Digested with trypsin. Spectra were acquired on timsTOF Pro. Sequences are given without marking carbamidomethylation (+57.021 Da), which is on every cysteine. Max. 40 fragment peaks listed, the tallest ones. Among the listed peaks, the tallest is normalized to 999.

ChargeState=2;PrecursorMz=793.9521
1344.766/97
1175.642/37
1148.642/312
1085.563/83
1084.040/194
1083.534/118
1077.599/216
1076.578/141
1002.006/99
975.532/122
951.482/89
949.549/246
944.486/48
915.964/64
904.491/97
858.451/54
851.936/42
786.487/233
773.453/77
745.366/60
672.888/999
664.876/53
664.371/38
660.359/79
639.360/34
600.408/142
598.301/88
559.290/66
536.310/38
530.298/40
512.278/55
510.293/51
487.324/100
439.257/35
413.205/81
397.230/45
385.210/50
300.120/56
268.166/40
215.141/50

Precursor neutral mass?
Result 1585.890 Da; calc: (m/z − 1.00728) × 2.

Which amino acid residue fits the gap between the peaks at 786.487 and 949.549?
The two peaks differ by 163.062; this matches tyrosine (Y), residue mass 163.063.

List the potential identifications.
LEPVAQYWLQVIK 99%

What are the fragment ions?
215.141 (a2) | 268.166 (int. PVA) | 439.257 (b4) | 487.324 (y4) | 510.293 (b5) | 559.290 (int. PVAQY) | 600.408 (y5) | 664.371 (y11-NH3++) | 664.876 (y11-NH3++ 13C) | 672.888 (y11++) | 745.366 (int. PVAQYW) | 786.487 (y6) | 949.549 (y7) | 1148.642 (y9) | 1344.766 (y11)

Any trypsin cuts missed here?
The peptide contains none.

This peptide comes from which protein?
UDP-glucose 6-dehydrogenase (EDS130_LOCUS5167, A0A813TD67, Adineta ricciae), residues 317 to 329 (not unique: other genes encoding it, 14).

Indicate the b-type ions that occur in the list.
b4 and b5.

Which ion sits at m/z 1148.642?
The ion y9 accounts for m/z 1148.642: the last 9 residues (AQYWLQVIK), charge 1+.